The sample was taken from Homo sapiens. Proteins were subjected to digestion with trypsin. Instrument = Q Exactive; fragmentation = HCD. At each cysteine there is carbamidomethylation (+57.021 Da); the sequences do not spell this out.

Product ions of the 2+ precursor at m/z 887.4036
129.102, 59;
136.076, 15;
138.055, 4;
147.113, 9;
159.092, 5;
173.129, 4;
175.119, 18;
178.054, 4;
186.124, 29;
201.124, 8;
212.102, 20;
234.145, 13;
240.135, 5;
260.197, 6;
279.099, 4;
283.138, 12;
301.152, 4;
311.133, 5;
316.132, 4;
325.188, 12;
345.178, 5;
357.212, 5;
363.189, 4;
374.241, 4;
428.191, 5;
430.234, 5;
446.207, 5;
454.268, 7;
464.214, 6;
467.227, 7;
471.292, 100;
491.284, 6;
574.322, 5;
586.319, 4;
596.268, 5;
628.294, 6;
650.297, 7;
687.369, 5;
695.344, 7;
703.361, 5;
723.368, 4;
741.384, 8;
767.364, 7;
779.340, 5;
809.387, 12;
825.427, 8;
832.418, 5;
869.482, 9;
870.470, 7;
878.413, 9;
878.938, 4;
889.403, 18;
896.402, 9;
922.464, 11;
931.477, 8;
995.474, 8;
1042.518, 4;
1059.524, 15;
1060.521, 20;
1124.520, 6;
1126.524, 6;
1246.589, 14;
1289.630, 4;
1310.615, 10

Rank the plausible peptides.
YDGKWEVEEM[Oxidation]KESK
P(correct): 99%

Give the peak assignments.
129.102 y1-H2O; 1060.521 y9-CH4SO; 136.076 imm. Y; 234.145 y2; 878.413 b7; 896.402 y7; 147.113 y1; 931.477 y8-CH4SO; 995.474 y8; 650.297 b5; 767.364 y6; 1124.520 y9; 464.214 b4; 491.284 y4; 345.178 y3-H2O; 574.322 y5-CH4SO; 446.207 b4-H2O; 703.361 y6-CH4SO; 779.340 b6; 159.092 imm. W; 279.099 b2; 363.189 y3; 301.152 int(DGK)

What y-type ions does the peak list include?
y1, y2, y3, y4, y6, y7, y8 and y9.